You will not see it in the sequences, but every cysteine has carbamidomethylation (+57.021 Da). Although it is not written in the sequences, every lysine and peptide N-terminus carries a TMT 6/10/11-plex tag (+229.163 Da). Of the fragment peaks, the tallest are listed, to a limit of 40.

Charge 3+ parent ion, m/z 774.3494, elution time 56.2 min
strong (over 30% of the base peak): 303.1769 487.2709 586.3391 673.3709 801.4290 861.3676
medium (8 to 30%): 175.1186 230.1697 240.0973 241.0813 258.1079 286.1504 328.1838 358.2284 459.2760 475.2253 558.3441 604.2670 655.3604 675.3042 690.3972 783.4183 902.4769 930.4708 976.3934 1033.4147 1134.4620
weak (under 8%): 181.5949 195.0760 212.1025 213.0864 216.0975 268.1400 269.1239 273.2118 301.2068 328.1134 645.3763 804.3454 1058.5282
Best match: AGEVSQEQETGDGEAEGDQR 99%
Formula: C88[13C]4H146N27[15N]O42
Bond coverage: 18 of 19
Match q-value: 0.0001
Neutral mass: 2320.026 Da
Order taken from the database: G17-D18
Fragment ions: 175.1186 is y1, 216.0975 is int SQ, 230.1697 is intact tag, 240.0973 is int QE-H2O, 258.1079 is int QE, 273.2118 is a1, 286.1504 is y2-NH3, 301.2068 is b1, 303.1769 is y2, 358.2284 is b2, 459.2760 is a3, 475.2253 is y4, 487.2709 is b3, 558.3441 is a4, 586.3391 is b4, 604.2670 is y5, 645.3763 is a5, 655.3604 is b5-H2O, 673.3709 is b5, 675.3042 is y6, 783.4183 is b6-H2O, 801.4290 is b6, 804.3454 is y7, 861.3676 is y8, 902.4769 is a7, 930.4708 is b7, 976.3934 is y9, 1033.4147 is y10, 1058.5282 is b8, 1134.4620 is y11

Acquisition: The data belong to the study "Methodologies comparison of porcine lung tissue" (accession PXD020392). This one is from Sus scrofa domesticus. The sample: material: lung tissue; tmt mix: control and hydrogen sulfide inhalation lung samples; fraction: fraction 4. The protein sample was treated with trypsin for digestion. Recorded with HCD fragmentation (instrument: Orbitrap Fusion Lumos).